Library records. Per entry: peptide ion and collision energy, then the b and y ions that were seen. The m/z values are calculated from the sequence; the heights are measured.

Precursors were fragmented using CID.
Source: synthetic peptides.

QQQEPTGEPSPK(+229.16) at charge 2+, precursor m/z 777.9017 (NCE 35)
376.276 110 y1
385.183 150 b3
422.242 10 y6^2
472.766 20 y7^2
473.328 180 y2
514.226 80 b4
521.293 170 y8^2
560.361 70 y3
585.814 30 y9^2
611.278 20 b5
649.843 60 y10^2
657.413 999 y4
712.326 70 b6
713.872 130 y11^2
769.348 869 b7
786.456 50 y5
843.477 130 y6
898.390 180 b8
944.525 10 y7
1041.578 450 y8
1082.475 20 b10
1170.620 50 y9
1179.528 10 b11
1298.679 30 y10

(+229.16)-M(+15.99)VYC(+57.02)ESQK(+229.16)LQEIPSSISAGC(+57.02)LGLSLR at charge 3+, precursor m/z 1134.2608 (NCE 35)
750.883 80 b8^2
807.425 80 b9^2
871.455 40 b10^2
875.477 80 y8
935.976 320 b11^2
946.514 120 y9
992.518 440 b12^2
1033.546 160 y10
1084.560 40 b14^2
1184.618 40 b16^2
1237.186 120 y21^2
1320.694 40 y13
1381.723 80 y23^2
1417.747 999 y14
1463.254 80 y24^2
1512.788 80 y25^2
1513.774 40 b23^2
1530.831 160 y15
1659.873 80 y16
1787.932 40 y17

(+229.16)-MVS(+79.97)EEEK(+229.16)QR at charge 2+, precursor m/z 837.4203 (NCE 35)
303.178 60 y2
361.211 400 b1
395.243 30 y4^2
459.764 40 y5^2
460.279 669 b2
524.285 90 y6^2
607.784 70 y7^2
627.277 70 b3
657.319 80 y8^2
660.435 999 y3
686.335 100 b7^2
750.365 320 b8^2
756.320 400 b4
885.363 270 b5
918.521 509 y5
1014.405 350 b6
1047.563 509 y6
1214.562 210 y7
1313.630 90 y8
1371.663 60 b7
1499.722 180 b8

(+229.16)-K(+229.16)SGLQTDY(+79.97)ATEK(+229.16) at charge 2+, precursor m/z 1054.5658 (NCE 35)
376.276 480 y1
505.318 100 y2
537.340 10 b6^2
587.428 639 b1
594.853 40 b7^2
606.366 160 y3
632.787 30 y8^2
674.460 200 b2
677.403 210 y4
689.329 30 y9^2
717.839 10 y10^2
731.482 100 b3
761.355 50 y11^2
802.410 80 b10^2
844.566 400 b4
866.932 90 b11^2
920.433 959 y5
972.624 340 b5
1035.460 190 y6
1073.672 60 b6
1136.507 120 y7
1188.699 999 b7
1264.566 10 y8
1377.650 80 y9
1431.729 90 b8
1434.672 140 y10
1502.766 110 b9
1521.703 300 y11
1603.813 20 b10
1732.856 190 b11

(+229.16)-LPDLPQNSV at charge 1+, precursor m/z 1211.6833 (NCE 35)
343.254 50 b1
440.307 30 b2
544.273 320 y5
555.334 999 b3
657.357 100 y6
668.418 589 b4
765.471 20 b5
869.436 320 y8
893.529 50 b6
1007.572 50 b7
1094.604 30 b8